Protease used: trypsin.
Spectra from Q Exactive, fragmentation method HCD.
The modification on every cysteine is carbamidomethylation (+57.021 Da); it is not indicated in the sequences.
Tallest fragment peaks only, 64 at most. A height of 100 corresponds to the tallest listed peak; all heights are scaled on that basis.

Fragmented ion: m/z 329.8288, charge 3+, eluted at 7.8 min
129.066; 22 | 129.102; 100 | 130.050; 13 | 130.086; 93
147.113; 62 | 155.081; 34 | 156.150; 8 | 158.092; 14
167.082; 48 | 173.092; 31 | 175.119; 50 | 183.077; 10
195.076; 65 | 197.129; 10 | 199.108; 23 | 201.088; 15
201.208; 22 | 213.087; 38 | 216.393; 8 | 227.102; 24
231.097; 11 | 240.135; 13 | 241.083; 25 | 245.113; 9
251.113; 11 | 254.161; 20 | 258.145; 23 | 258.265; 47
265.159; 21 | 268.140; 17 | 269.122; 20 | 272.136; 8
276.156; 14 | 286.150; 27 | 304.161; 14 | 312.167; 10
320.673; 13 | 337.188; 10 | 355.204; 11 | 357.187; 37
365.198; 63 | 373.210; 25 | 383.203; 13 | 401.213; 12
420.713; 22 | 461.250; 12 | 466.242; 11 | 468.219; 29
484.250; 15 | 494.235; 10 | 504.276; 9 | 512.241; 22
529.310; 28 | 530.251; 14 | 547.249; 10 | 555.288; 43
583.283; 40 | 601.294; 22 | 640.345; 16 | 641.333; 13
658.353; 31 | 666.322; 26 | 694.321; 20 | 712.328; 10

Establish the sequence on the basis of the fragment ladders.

Precursor m/z 329.8288 at 3+ works out to 986.465 Da neutral mass.

y series read C-terminus first; origin at water plus a proton (19.018):
y1 147.113: +128.095 = K
y2 276.156: +129.043 = E
y3 373.210: +97.054 = P
y4 529.310: +156.100 = R
y5 658.353: +129.043 = E
From the last y ion up to MH+: 329.12 = a gap of unknown composition

The steps fix [329.12 Da]ERPEK, where a mass stands for residues that they leave open.

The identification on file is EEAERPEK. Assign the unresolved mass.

EEA weighs 329.122, for the gap of 329.12.
Total: 986.467 Da calculated, 986.465 Da from the precursor.

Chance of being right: 99%
Peak assignments: [(129.102, "y1-H2O"), (130.086, "y1-NH3"), (147.113, "y1"), (231.097, "a2"), (241.083, "b2-H2O"), (258.145, "y2-H2O"), (265.159, "y4(2+)"), (276.156, "y2"), (320.673, "y5-H2O(2+)"), (357.187, "int(AER)"), (365.198, "y6(2+)"), (373.210, "y3"), (383.203, "int(ERP)"), (420.713, "y7-H2O(2+)"), (529.310, "y4"), (640.345, "y5-H2O"), (641.333, "y5-NH3"), (658.353, "y5"), (694.321, "b6-H2O"), (712.328, "b6")]